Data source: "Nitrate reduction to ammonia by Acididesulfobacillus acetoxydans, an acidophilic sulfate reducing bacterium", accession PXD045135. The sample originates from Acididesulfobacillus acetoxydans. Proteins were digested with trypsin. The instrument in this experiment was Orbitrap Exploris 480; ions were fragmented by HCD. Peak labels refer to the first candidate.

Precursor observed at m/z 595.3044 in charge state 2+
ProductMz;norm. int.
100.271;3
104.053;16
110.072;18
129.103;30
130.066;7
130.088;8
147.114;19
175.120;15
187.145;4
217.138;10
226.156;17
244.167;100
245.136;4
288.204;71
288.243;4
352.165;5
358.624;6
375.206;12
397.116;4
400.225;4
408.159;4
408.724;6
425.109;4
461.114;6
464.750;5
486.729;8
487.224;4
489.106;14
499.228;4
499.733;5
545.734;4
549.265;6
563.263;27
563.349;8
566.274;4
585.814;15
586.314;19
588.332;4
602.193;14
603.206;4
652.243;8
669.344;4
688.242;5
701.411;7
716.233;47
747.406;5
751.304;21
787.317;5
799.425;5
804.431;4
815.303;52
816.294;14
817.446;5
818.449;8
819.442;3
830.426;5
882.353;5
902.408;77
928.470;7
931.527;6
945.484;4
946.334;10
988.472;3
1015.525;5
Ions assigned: y1 +R 175.12; y2 +L 288.20; y7²⁺ 408.72; y8 +E 945.48; b2 +ML 245.14; b8 902.41; y7-NH3 799.43; y8-NH3 928.47; b9-NH3²⁺ 499.73; a2 217.14; imm M 104.05
Candidates, best first:
* MLEAGREDLR	probable, 90%
PTMs: none
Monoisotopic mass: 1188.5921 Da
Explained intensity: 26%
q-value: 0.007
Protein: Valine--tRNA ligase (valS, A0A8S0XA20)
Protein positions: 799-808
Species: Acididesulfobacillus acetoxydans
Measured neutral mass: 1188.594 Da
Residues the ladder does not order: M1-L2, A4-D8